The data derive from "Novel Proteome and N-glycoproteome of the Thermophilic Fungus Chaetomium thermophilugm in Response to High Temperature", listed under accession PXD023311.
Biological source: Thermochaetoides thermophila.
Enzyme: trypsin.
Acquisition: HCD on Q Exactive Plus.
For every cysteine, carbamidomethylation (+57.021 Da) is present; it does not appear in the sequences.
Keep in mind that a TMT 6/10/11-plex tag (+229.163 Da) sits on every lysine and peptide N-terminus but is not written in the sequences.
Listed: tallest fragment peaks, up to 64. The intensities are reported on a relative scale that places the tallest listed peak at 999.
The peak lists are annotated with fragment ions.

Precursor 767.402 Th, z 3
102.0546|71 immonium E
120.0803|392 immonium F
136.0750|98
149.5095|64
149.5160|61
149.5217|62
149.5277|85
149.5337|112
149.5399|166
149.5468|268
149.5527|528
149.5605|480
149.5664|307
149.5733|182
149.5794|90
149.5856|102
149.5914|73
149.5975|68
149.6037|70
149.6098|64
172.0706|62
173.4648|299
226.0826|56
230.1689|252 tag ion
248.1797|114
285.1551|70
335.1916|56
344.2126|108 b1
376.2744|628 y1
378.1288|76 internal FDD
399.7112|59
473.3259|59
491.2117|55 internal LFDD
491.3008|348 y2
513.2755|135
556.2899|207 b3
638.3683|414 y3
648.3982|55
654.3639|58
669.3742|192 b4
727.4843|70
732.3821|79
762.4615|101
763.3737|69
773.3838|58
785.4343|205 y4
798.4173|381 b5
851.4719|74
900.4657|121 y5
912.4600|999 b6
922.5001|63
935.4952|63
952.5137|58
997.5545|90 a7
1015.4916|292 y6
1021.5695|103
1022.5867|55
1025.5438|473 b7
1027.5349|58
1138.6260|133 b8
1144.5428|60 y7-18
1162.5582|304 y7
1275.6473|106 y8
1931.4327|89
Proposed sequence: NPDLENLLFDDFFN(deam)K (confidence 0.99)
Modified residues: deamidation on N14
Theoretical neutral mass: 2299.1778 Da
Share of listed intensity explained: 55%
Bonds covered: 13 of 14
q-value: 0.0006
Species: Chaetomium thermophilum
Neutral mass: 2299.184 Da
Order taken from the database: P2-D3